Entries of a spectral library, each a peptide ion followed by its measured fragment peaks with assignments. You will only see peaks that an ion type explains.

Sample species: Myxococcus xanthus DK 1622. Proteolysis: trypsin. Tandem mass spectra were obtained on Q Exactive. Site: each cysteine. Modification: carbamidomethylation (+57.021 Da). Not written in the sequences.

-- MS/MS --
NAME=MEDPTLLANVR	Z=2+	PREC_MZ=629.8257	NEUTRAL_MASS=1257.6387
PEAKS
883.535 / 999 <y8>; 104.053 / 704 <imm M>; 175.119 / 592 <y1>; 233.095 / 554 <a2>; 572.351 / 542 <y5>
998.564 / 402 <y9>; 459.267 / 383 <y4>; 261.090 / 366 <b2>; 685.436 / 313 <y6>; 376.117 / 295 <b3>
442.272 / 237 <y8++>; 786.486 / 230 <y7>; 199.107 / 119 <internal-PT>; 171.113 / 117 <internal-PT-CO>
Assignment confidence: near certain, 99%

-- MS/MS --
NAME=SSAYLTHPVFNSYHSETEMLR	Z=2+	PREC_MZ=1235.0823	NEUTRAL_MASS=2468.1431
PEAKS
1709.797 / 999 <y14>; 760.362 / 243 <b7>; 742.352 / 211 <b7-H2O>; 732.367 / 191 <a7>; 1226.575 / 147 <precursor-NH3++>
1513.669 / 134 <y12>; 1846.848 / 121 <y15>; 855.403 / 111 <y14++>; 605.295 / 100 <b6-H2O>; 1366.603 / 98 <y11>
923.928 / 94 <y15++>; 915.425 / 89 <y15-NH3++>; 1947.910 / 87 <y16>; 409.173 / 84 <b4>; 1226.077 / 82 <precursor-H2O++>
1002.466 / 75 <y8>; 175.119 / 74 <y1>; 623.307 / 70 <b6>; 914.933 / 68 <y15-H2O++>; 1692.762 / 67 <y14-NH3>
649.334 / 67 <y5>; 974.456 / 64 <y16++>; 865.410 / 62 <y7>; 956.479 / 56 <b9>; 1252.558 / 56 <y10>
419.242 / 54 <y3>; 246.109 / 51 <b3>; 381.178 / 49 <a4>; 522.254 / 49 <b5>; 1613.735 / 46 <y13 isotope>
228.098 / 42 <b3-H2O>; 1612.745 / 42 <y13>; 1103.550 / 41 <b10>; 1165.535 / 37 <y9>; 239.114 / 37 <internal-TH>
Assignment confidence: near certain, 99%

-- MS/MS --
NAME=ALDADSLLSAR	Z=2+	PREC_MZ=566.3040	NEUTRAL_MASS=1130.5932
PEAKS
86.097 / 999 <imm L/I>; 157.134 / 901 <a2>; 947.479 / 507 <y9>; 185.129 / 330 <b2>; 646.389 / 259 <y6>
761.415 / 235 <y7>; 300.155 / 218 <b3>; 832.452 / 205 <y8>; 175.119 / 165 <y1>; 446.273 / 127 <y4>
333.187 / 101 <y3>; 229.117 / 80 <internal-LD>; 559.357 / 64 <y5>; 159.077 / 57 <internal-SA>; 187.071 / 55 <internal-DA>
201.124 / 42 <internal-SL>; 929.470 / 37 <y9-H2O>; 302.099 / 33 <internal-DAD>; 246.157 / 31 <y2>
Assignment confidence: near certain, 99%